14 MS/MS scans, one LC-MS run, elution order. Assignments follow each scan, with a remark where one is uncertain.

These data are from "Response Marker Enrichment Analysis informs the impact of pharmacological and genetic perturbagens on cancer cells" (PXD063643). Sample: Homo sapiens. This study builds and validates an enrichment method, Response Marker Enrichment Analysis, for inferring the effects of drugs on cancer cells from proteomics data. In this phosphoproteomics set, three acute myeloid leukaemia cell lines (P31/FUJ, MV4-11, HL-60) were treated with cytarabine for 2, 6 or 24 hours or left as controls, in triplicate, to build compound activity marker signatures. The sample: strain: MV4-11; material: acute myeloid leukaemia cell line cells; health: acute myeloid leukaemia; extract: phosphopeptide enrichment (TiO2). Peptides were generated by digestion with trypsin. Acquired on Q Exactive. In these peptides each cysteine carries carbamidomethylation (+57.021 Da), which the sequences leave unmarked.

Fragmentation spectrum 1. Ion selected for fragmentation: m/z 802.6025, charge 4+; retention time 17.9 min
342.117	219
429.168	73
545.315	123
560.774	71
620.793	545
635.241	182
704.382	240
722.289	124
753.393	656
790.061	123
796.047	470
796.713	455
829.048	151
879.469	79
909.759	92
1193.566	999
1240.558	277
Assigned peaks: nothing assigned
Putative peptide: unknown

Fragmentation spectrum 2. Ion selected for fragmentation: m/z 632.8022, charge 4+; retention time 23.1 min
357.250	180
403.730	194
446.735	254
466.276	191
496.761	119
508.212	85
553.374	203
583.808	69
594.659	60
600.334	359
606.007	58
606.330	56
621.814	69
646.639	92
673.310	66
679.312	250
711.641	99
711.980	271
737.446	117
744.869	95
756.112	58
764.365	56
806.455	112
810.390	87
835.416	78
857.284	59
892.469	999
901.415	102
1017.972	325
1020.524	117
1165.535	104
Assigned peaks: nothing assigned
Putative peptide: no reliable match

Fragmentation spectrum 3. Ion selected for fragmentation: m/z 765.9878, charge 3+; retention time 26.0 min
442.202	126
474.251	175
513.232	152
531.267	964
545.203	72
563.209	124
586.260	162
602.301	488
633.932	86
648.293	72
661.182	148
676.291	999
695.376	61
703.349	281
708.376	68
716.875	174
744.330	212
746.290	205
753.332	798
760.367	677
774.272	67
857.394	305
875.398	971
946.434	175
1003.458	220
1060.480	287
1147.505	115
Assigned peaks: nothing assigned
Putative peptide: unknown

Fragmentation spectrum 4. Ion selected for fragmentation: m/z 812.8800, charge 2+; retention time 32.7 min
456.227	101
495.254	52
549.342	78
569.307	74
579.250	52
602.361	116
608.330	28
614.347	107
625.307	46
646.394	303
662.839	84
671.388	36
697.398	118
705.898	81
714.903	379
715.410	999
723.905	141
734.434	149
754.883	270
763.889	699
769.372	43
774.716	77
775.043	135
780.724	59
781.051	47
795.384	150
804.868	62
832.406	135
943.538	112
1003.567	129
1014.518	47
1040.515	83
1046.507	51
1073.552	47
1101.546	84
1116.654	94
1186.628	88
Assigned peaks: b5-H2O (495.254) | y5 (579.250) | b6-H2O (608.330) | y7-H3PO4 (734.434) | p-H3PO4(2+) (763.889) | y13(2+) (769.372) | y7 (832.406) | y9-H3PO4 (1014.518) | b9 (1046.507) | y10-H3PO4 (1101.546)
Putative peptide: SPQLSLS(+79.97)PRPAS(+79.97)PK
Probability: 80%
Competing matches: SPQLS(+79.97)LSPRPAS(+79.97)PK 5%
Same sequence; the site is what is uncertain.

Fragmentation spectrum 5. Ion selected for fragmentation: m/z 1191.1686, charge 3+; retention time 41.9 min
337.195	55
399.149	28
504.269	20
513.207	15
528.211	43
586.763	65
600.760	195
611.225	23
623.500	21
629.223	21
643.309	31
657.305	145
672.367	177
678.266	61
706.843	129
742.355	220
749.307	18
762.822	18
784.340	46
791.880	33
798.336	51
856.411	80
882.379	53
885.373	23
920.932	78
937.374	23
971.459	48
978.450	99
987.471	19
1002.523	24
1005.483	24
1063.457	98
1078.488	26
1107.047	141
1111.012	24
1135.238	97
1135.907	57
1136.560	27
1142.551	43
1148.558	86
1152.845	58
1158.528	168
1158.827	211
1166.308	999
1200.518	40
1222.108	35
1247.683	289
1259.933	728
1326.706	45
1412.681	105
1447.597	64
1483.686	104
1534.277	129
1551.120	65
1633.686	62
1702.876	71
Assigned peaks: nothing assigned
Putative peptide: unknown

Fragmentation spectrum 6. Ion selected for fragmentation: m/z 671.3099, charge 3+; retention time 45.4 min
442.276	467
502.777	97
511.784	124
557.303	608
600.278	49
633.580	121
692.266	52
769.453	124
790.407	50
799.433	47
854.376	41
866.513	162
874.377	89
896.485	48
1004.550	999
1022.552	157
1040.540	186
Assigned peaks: y4 (442.276) | y10-H3PO4(2+) (511.784) | y5 (557.303) | b7 (692.266) | y7 (769.453) | y8 (866.513) | b9-H2O (874.377) | y10-H3PO4 (1022.552)
Putative peptide: AGM(+15.99)SSNQSISS(+79.97)PVLDAVPR
Probability: 80%
Competing matches: AGM(+15.99)SSNQSIS(+79.97)SPVLDAVPR 10%
Same sequence; the site is what is uncertain.

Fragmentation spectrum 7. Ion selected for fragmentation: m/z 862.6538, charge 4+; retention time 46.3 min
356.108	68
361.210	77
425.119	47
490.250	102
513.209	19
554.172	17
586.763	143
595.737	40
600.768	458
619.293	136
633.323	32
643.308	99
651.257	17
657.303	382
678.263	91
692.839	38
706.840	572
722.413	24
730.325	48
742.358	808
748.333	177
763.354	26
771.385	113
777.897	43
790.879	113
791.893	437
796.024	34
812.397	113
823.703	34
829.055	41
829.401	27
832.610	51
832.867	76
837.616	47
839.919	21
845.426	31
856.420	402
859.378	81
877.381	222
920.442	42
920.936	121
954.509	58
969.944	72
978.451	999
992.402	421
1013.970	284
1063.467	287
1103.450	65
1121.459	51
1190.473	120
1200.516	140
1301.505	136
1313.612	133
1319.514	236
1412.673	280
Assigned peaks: nothing assigned
Putative peptide: no confident match

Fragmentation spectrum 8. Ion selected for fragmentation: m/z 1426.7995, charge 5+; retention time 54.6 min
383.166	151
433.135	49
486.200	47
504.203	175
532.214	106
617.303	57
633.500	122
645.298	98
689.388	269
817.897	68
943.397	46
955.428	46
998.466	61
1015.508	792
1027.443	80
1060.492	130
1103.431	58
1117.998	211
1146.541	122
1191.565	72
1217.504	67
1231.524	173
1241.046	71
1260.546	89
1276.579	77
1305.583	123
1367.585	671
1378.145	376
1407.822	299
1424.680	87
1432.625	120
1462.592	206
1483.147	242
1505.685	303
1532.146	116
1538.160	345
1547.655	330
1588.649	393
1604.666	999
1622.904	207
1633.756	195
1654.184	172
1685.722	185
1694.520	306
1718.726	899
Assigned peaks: nothing assigned
Putative peptide: not identified

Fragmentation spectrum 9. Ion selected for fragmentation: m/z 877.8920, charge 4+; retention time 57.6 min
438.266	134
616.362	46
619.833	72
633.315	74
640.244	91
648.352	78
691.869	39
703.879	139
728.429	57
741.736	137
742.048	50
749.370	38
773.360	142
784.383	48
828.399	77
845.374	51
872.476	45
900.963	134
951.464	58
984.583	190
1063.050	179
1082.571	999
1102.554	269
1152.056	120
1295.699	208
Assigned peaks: nothing assigned
Putative peptide: unassigned

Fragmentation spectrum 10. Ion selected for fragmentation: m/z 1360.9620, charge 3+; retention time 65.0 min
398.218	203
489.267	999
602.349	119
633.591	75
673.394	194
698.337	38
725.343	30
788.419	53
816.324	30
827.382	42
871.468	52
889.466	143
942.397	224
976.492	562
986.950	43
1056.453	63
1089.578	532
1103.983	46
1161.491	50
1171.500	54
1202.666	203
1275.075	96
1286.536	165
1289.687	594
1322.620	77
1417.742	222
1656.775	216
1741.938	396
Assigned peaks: b3 (398.218) | y5 (489.267) | y6 (602.349) | y7 (673.394) | b5 (698.337) | y8 (788.419) | b6 (827.382) | y17(2+) (871.468) | y9 (889.466) | b7 (942.397) | y10 (976.492) | b8 (1056.453) | y11 (1089.578) | b19-H2O(2+) (1161.491) | y12 (1202.666) | b10 (1286.536) | y13 (1289.687) | y14 (1417.742) | b13 (1656.775) | y17 (1741.938)
Putative peptide: FHINWEDNTEKLEDAES(+79.97)SNPNLQSLLSTDALPSASK
Probability: 65%
Competing matches: FHINWEDNTEKLEDAESS(+79.97)NPNLQSLLSTDALPSASK 25%
Same sequence; the site is what is uncertain.

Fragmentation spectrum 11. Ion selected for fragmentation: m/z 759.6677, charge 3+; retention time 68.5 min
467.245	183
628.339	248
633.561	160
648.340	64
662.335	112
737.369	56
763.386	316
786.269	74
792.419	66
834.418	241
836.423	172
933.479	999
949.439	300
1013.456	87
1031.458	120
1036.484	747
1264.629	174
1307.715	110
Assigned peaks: y6 (662.335) | y7 (763.386) | y8 (834.418) | y9 (949.439) | y10 (1036.484)
Putative peptide: IISENSMDS(+79.97)AISDATSELEGK
Probability: 30%
Competing matches: IISENS(+79.97)MDSAISDATSELEGK 30%; IIS(+79.97)ENSMDSAISDATSELEGK 25%
Same sequence; the site is what is uncertain.

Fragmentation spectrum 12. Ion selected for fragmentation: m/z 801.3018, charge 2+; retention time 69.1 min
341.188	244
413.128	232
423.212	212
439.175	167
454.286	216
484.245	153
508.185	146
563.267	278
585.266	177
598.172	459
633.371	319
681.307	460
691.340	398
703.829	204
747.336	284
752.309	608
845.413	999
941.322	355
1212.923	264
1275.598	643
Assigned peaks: nothing assigned
Putative peptide: no peptide assigned

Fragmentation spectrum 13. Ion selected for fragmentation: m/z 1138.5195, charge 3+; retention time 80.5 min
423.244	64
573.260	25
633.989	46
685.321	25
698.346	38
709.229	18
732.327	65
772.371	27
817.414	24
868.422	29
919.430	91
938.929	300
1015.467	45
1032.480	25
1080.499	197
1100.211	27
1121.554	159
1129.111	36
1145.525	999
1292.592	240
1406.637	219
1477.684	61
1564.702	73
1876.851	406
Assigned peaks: nothing assigned
Putative peptide: unidentified

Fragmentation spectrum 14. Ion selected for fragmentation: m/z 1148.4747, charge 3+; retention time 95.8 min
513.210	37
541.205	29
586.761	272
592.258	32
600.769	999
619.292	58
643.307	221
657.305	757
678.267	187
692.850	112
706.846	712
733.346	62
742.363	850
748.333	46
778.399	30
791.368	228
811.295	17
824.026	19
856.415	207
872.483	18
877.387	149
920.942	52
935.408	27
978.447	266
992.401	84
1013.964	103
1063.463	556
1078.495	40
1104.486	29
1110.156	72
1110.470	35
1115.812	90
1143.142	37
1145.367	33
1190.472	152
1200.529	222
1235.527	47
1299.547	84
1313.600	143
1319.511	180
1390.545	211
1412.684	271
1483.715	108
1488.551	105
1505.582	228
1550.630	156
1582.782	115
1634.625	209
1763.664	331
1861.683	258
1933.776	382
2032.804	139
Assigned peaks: nothing assigned
Putative peptide: unidentified